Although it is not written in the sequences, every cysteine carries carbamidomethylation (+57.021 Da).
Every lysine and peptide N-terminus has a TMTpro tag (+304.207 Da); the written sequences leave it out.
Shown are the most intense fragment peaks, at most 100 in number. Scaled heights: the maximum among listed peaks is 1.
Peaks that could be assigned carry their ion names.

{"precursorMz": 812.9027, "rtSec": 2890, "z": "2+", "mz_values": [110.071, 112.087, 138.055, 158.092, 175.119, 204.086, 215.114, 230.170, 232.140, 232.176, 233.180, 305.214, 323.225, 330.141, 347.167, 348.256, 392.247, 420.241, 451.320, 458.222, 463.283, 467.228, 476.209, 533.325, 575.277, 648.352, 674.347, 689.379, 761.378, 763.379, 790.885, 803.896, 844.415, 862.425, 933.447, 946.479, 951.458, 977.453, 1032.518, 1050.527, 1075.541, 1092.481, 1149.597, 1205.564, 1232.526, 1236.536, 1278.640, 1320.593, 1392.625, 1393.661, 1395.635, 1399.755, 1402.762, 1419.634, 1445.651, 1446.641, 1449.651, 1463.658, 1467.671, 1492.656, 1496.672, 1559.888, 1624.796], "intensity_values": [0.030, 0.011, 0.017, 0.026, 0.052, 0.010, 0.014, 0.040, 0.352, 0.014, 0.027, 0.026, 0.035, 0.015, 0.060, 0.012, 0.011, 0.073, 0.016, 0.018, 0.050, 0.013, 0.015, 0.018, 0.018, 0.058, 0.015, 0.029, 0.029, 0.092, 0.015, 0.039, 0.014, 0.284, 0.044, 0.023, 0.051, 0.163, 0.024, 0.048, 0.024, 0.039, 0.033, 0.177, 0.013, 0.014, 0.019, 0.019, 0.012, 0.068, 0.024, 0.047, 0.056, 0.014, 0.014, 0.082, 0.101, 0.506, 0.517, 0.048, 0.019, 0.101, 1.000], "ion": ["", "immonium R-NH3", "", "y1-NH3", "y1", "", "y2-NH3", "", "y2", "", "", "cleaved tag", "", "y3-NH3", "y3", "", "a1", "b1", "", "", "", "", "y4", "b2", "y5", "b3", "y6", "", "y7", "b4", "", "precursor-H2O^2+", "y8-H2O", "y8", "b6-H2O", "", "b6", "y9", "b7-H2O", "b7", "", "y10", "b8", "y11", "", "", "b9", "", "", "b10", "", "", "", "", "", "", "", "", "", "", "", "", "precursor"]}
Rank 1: DLDDTSVVEDGR, confident
Modifications: only the fixed ones | Precursor error: -0.2 ppm | Intensity explained: 60% | Bond coverage: 11 of 11 | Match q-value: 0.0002 | Residues whose order the peaks leave open: none

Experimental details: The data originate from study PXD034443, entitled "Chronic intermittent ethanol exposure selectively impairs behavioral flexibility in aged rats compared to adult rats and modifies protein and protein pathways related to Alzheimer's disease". organism=Rattus norvegicus. Conditions of this sample: material: hippocampus; time: aged (70 weeks old at start); tmt mix: ethanol gavage and water gavage rats; fraction: 23. Digestion was done with trypsin. Spectrometer: Q Exactive HF.